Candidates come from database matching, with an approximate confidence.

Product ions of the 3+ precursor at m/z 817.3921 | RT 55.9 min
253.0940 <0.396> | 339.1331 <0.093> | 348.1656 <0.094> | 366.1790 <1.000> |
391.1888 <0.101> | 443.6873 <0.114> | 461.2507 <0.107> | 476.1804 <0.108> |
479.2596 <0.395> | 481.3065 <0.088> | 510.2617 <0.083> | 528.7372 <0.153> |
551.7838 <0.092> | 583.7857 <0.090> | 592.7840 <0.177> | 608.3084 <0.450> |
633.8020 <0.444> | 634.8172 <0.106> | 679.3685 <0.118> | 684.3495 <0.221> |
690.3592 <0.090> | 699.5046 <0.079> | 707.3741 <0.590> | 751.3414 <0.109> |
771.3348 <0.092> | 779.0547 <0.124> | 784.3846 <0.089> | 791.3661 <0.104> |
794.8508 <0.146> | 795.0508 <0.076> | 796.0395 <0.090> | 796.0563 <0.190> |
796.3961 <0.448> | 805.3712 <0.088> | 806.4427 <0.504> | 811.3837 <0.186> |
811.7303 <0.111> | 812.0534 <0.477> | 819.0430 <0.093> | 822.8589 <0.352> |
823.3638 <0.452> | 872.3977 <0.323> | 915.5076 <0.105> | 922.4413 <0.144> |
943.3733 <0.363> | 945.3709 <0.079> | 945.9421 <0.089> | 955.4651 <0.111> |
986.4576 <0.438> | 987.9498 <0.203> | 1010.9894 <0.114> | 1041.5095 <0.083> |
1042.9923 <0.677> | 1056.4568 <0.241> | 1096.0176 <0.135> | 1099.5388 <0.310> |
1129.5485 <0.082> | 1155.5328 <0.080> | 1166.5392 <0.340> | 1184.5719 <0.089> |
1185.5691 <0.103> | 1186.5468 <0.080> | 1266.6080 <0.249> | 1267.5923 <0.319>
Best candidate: DHIIEVVGSSM[+15.9949]PLIGDHQDEDK, 99%
Formula: C103H164N28O39S | Monoisotopic mass: 2449.1431 Da | Error: +4.6 ppm | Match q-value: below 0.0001 | Organism: Homo sapiens | Precursor neutral mass: 2449.154 Da
Matched peaks:
391.1888,y3+
771.3348,y6+
443.6873,y7++
943.3733,y8+
1056.4568,y9+
528.7372,y9++
1266.6080,y11+
633.8020,y11++
822.8589,y15++
872.3977,y16++
986.4576,y18++
1042.9923,y19++
1099.5388,y20++
253.0940,b2+
366.1790,b3+
479.2596,b4+
608.3084,b5+
707.3741,b6+
806.4427,b7+
1184.5719,b11+
592.7840,b11++
348.1656,b3-H2O+
461.2507,b4-H2O+
510.2617,b10-H2O++
1166.5392,b11-H2O+
583.7857,b11-H2O++
796.0563,precursor-CH4SO+++
811.3837,precursor-H2O+++
796.3961,precursor-CH4SO+++ M+1
823.3638,y15++ M+1
1185.5691,b11+ M+1

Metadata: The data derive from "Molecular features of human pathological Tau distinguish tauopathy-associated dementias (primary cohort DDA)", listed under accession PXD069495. The sample derives from Homo sapiens. The sample: material: cerebral cortex; clinical group: Alzheimer disease; extract: sarkosyl-insoluble fraction. The peptides result from digestion with trypsin. Instrument | timsTOF Pro.